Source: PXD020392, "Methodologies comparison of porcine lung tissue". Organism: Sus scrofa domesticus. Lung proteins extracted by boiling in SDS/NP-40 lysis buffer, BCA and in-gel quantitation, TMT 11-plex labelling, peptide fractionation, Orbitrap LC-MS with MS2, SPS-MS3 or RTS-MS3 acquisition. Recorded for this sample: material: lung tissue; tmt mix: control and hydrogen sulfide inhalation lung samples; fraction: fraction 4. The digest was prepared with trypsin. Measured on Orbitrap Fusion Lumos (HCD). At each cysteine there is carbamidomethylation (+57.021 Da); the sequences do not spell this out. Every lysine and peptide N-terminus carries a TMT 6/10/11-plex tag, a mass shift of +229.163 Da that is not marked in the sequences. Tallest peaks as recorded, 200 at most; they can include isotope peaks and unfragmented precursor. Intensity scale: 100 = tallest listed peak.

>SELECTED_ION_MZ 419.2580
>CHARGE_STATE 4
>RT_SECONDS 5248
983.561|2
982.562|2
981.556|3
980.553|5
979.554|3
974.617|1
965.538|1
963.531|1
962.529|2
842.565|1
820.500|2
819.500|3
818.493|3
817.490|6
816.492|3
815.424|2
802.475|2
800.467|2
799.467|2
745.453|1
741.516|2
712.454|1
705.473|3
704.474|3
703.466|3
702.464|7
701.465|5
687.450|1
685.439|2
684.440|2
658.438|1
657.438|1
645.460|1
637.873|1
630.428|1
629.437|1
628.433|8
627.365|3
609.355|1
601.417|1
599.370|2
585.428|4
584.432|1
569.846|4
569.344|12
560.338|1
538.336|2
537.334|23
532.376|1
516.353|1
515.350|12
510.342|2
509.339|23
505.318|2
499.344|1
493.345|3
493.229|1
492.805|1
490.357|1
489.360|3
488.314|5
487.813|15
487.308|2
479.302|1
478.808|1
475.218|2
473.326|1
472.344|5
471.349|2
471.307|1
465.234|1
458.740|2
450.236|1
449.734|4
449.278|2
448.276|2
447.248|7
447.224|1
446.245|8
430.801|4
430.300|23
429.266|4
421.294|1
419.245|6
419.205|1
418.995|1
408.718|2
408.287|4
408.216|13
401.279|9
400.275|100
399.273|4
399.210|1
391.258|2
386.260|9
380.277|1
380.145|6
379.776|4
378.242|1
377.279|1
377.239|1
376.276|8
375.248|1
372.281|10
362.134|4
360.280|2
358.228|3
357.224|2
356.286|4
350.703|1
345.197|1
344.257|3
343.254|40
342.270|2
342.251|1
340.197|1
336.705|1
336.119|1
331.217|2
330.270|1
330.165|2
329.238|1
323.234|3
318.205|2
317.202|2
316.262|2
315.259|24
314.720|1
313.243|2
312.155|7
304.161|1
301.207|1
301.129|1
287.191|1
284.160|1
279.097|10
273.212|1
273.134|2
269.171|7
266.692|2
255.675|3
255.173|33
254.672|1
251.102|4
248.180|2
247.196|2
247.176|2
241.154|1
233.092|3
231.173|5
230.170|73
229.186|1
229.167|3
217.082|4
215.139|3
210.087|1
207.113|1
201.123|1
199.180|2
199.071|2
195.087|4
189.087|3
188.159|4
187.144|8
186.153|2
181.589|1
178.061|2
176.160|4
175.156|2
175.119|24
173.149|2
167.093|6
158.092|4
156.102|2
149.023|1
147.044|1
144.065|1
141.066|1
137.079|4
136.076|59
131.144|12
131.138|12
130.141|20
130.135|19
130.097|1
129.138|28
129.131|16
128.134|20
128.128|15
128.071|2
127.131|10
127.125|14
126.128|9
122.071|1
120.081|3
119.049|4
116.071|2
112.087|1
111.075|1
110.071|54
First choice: LGHYDTLIKR [0.99]
Modified residues: only the fixed ones; Elemental formula: C71[13C]8H130N18[15N]2O19; Explained intensity: 74%; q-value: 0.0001; Organism: Sus scrofa; Precursor neutral mass: 1673.003 Da
Assignments:
imm. H: 110.07
imm. H isotope: 111.08
imm. R-NH3: 112.09
tag reporter: 126.13
tag reporter: 127.13
tag reporter: 127.13
tag reporter: 128.13
tag reporter: 128.13
tag reporter: 129.13
tag reporter: 129.14
tag reporter: 130.14
tag reporter: 130.14
tag reporter: 131.14
tag reporter: 131.14
imm. Y: 136.08
imm. Y isotope: 137.08
y(1)-NH3: 158.09
int GH-CO: 167.09
y(1): 175.12
int TL-CO: 187.14
int DT-CO: 189.09
int GH: 195.09
int DT-H2O: 199.07
int TL: 215.14
int DT: 217.08
whole tag: 230.17
whole tag isotope: 231.17
int YD-CO: 251.10
y(2)^2+: 266.69
b(3)^2+: 269.17
int HY-CO: 273.13
int YD: 279.10
int HY: 301.13
int DTL-H2O: 312.16
y(3)-NH3^2+: 314.72
a(1): 315.26
a(1) isotope: 316.26
y(3)^2+: 323.23
int DTL: 330.17
b(1): 343.25
b(1) isotope: 344.26
b(4)^2+: 350.70
int YDT-H2O: 362.13
a(2): 372.28
y(4)^2+: 379.78
int YDT: 380.15
y(4)^2+ isotope: 380.28
b(5)-H2O^2+: 399.21
b(2): 400.28
b(2) isotope: 401.28
b(5)^2+: 408.22
b(5)^2+ isotope: 408.72
y(5)-H2O^2+: 421.29
y(5)^2+: 430.30
y(5)^2+ isotope: 430.80
b(6)-H2O^2+: 449.73
b(6)-H2O^2+ isotope: 450.24
b(6)^2+: 458.74
int IK: 471.35
y(6)-H2O^2+: 478.81
y(6)-NH3^2+: 479.30
y(6)^2+: 487.81
y(6)^2+ isotope: 488.31
int YDTL: 493.23
a(3): 509.34
a(3) isotope: 510.34
y(2)-NH3: 515.35
y(2)-NH3 isotope: 516.35
y(2): 532.38
b(3): 537.33
b(3) isotope: 538.34
y(7)-H2O^2+: 560.34
y(7)^2+: 569.34
y(7)^2+ isotope: 569.85
int LIK: 584.43
y(3)-NH3: 628.43
y(3)-NH3 isotope: 629.44
y(8)^2+: 637.87
y(3): 645.46
y(4)-NH3: 741.52
b(5): 815.42
y(5)-NH3: 842.57
y(6): 974.62